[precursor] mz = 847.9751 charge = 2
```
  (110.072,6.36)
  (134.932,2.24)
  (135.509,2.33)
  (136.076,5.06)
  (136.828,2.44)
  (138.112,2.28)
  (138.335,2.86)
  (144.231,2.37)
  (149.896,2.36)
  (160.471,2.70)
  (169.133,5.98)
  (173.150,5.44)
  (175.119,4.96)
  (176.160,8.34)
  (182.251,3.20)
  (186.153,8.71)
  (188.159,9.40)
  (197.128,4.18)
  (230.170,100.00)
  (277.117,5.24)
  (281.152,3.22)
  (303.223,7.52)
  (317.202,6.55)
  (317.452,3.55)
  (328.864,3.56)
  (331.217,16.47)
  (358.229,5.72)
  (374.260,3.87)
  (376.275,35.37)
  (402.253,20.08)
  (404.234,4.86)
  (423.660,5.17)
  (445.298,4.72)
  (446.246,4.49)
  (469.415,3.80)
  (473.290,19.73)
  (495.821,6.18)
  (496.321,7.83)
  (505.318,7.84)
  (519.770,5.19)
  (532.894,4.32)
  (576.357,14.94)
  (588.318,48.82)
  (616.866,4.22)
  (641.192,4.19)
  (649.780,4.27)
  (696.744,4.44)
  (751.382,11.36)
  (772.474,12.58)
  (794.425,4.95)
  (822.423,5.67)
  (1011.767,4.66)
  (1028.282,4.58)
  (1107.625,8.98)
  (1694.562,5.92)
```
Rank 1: [+229.1629]-TAADYATPVAEK[+229.1629] (very strong)
Molecular formula: C70[13C]8H125N15[15N]2O24; Precursor error: +3.8 ppm; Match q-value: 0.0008; Observed mass: 1693.936 Da
Ions assigned:
376.28 y1+ +K[+229.1629]
505.32 y2+ +E
576.36 y3+ +A
772.47 y5+ +PV
1107.63 y8+ +YAT
331.22 b1+ +[+229.1629]-T
402.25 b2+ +A
473.29 b3+ +A
588.32 b4+ +D
751.38 b5+ +Y
822.42 b6+ +A
303.22 a1+
374.26 a2+
445.30 a3+
794.43 a6+
169.13 int. PV-CO
197.13 int. PV
136.08 imm. Y
230.17 whole tag

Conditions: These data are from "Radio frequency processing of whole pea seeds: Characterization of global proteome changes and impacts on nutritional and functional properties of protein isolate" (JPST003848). Species sampled: Lathyrus oleraceus subsp. oleraceus. Peptides were generated by digestion with trypsin. The spectra come from Q Exactive, and fragmentation was by HCD.